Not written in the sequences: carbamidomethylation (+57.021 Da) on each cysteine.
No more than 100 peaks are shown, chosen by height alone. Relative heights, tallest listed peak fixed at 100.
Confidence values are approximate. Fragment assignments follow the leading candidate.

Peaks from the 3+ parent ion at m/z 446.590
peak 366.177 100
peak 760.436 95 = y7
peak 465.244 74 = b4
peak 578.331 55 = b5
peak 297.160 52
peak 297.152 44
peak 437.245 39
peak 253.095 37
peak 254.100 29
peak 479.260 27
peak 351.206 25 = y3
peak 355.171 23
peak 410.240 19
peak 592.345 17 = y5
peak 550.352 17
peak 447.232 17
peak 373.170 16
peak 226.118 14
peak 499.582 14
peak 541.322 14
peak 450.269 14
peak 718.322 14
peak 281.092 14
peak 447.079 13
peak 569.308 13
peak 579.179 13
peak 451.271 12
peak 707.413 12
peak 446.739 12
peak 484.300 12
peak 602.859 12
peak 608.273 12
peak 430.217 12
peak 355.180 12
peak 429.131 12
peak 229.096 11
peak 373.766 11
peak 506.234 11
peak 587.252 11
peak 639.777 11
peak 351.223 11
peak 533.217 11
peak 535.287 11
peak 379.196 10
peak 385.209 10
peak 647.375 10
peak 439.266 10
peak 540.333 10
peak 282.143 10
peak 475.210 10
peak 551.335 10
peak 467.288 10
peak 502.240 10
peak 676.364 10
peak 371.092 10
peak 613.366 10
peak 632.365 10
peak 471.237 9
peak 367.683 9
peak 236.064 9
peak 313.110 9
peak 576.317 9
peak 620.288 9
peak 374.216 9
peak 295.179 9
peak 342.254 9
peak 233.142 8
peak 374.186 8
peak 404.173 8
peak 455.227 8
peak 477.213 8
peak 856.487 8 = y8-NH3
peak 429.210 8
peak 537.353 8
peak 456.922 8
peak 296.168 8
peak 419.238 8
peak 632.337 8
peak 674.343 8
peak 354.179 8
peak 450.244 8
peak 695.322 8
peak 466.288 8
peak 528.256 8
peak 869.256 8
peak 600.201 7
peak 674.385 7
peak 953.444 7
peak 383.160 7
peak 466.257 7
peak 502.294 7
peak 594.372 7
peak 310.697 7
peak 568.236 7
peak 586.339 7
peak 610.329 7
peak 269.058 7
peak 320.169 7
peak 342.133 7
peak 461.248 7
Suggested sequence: VIDHIPAQIGFK [25%]

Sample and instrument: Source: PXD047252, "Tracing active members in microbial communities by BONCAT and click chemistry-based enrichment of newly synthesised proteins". The study's record names Saccharomyces cerevisiae and Escherichia coli str. K-12 substr. W3110. The study develops a workflow to enrich newly synthesised proteins labelled by BONCAT (azidohomoalanine) using click chemistry and streptavidin affinity capture for metaproteomics. It was tested on a mixture of AHA-labelled E. coli shifted from glucose to lactose and unlabelled yeast. It was then applied to a laboratory biogas reactor community shifted from glucose to ethanol. Experimental condition: extract: newly synthesised protein eluate (amino acid-blocked streptavidin beads). Proteins were proteolysed with trypsin. The data come from Bruker Daltonics timsTOF series.